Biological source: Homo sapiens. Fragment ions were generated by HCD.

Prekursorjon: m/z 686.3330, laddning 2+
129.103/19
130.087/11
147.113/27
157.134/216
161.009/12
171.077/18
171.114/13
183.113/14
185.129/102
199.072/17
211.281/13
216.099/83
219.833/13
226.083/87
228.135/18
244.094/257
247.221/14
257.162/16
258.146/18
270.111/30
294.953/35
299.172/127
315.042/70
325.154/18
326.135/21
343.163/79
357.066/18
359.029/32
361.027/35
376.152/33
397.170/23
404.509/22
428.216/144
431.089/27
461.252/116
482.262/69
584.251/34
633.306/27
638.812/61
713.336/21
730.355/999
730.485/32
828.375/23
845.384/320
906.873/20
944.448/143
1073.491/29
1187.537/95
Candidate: ALNEVDPGDWQK (99%)
Mods: none | Elemental formula: C60H90N16O21 | Precursor mass error: +3.5 ppm | Matched intensity: 82% | From protein: Nucleolar pre-ribosomal-associated protein 1 (URB1, O60287) | Residues: 1421-1432 | Protein's organism: Homo sapiens | Measured neutral mass: 1370.651 Da | Residues the ladder does not order: A1-L2, G8-D9, W10-Q11
Annotated peaks:
| m/z | ion |
|---|---|
| 129.103 | y1-H2O |
| 130.087 | y1-NH3 |
| 147.113 | y1 |
| 157.134 | a2 |
| 185.129 | b2 |
| 216.099 | int NE-CO |
| 226.083 | int NE-H2O |
| 228.135 | int LN |
| 244.094 | int NE |
| 257.162 | y2-H2O |
| 258.146 | y2-NH3 |
| 270.111 | int DPG |
| 299.172 | b3 |
| 325.154 | int NEV-H2O |
| 343.163 | int NEV |
| 428.216 | b4 |
| 461.252 | y3 |
| 584.251 | int PGDWQ |
| 633.306 | y5 |
| 730.355 | y6 |
| 845.384 | y7 |
| 944.448 | y8 |
| 1073.491 | y9 |
| 1187.537 | y10 |